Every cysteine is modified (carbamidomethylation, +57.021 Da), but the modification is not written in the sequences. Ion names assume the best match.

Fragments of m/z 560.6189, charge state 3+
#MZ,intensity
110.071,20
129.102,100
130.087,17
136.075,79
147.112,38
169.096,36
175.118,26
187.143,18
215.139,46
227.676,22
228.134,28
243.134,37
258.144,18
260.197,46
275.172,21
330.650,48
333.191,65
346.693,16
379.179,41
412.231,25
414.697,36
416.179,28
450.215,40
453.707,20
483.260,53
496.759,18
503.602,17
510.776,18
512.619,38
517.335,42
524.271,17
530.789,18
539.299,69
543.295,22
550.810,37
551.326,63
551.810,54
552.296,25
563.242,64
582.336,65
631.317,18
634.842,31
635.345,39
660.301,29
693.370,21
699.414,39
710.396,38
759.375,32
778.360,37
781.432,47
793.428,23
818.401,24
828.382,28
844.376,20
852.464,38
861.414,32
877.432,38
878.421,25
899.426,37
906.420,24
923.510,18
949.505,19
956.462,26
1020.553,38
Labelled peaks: 147.112 (y1 +K) | 275.172 (y2 +Q) | 412.231 (y3 +H) | 483.260 (y4 +A) | 582.336 (y5 +V) | 710.396 (y6 +Q) | 781.432 (y7 +A) | 852.464 (y8 +A) | 923.510 (y9 +A) | 1020.553 (y10 +P) | 510.776 (y10^2) | 416.179 (b4) | 563.242 (b5 +F) | 660.301 (b6 +P) | 330.650 (b6^2) | 379.179 (b7^2 +P) | 828.382 (b8 +A) | 414.697 (b8^2) | 899.426 (b9 +A) | 450.215 (b9^2) | 129.102 (y1-H2O) | 130.087 (y1-NH3) | 258.144 (y2-NH3) | 693.370 (y6-NH3) | 110.071 (immonium H)
Candidate peptides:
#1 GDKDFPPAAAQVAHQK (prob. 99%)
PTMs: none | Molecular formula: C74H114N22O23 | Calculated monoisotopic mass: 1678.8427 Da | Error: -4.7 ppm | Share of listed intensity explained: 42% | Taxon: Homo sapiens | Neutral mass: 1678.835 Da

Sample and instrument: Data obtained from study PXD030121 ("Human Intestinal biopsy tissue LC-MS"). The sample analysed here came from Homo sapiens. Sample details: material: colon biopsy tissue; clinical group: severe ulcerative colitis; treatment: none (no infliximab history). Peptides were produced with trypsin as the protease. Recorded with HCD fragmentation (instrument: Orbitrap Exploris 480).